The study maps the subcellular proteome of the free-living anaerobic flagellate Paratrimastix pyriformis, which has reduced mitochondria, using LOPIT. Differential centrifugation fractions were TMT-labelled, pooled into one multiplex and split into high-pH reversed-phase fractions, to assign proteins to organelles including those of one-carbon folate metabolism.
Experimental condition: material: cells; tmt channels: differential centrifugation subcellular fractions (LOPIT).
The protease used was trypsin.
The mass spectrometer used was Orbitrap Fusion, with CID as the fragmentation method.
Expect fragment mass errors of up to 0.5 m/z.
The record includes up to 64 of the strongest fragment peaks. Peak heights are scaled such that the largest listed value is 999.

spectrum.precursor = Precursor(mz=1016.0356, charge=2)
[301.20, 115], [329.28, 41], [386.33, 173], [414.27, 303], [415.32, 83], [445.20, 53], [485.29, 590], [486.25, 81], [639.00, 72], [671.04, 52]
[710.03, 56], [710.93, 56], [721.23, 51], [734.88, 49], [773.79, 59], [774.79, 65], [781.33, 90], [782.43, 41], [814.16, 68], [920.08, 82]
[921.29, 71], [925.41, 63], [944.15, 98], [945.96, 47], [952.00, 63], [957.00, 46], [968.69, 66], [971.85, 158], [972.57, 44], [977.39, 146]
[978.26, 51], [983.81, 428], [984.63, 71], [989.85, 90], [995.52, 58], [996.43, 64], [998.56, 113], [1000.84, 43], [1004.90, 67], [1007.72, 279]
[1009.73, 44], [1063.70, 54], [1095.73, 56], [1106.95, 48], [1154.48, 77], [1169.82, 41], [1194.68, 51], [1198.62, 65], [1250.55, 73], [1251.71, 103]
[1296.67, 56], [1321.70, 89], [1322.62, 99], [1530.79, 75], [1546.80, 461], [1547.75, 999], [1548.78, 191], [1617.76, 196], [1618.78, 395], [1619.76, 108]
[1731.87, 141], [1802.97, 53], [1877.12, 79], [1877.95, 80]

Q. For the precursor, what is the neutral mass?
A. From (m/z − 1.00728) × 2 we get 2030.057 Da.

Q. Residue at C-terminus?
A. The residue is arginine (R).

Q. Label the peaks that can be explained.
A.
y3: 329.28
y11: 1250.55
y12: 1321.70
y15: 1546.80
y15++: 773.79
y16: 1617.76
b1: 301.20
b2: 414.27
b3: 485.29
b7: 781.33
b9: 925.41
b11: 1198.62
a2: 386.33
a16: 1731.87
b2 M+1: 415.32
b3 M+1: 486.25
b7 M+1: 782.43

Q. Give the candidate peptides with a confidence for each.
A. (+229.16)-AIAPGAAGSWSLNNYGPR - near certain, 99%

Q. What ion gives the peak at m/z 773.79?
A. For m/z 773.79, the assignment is y15++: the last 15 residues (PGAAGSWSLNNYGPR), charge 2+.

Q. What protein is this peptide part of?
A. 2-hydroxy-3-oxopropionate reductase (PAPYR_5753, A0ABQ8UJZ9), residues 210 to 227.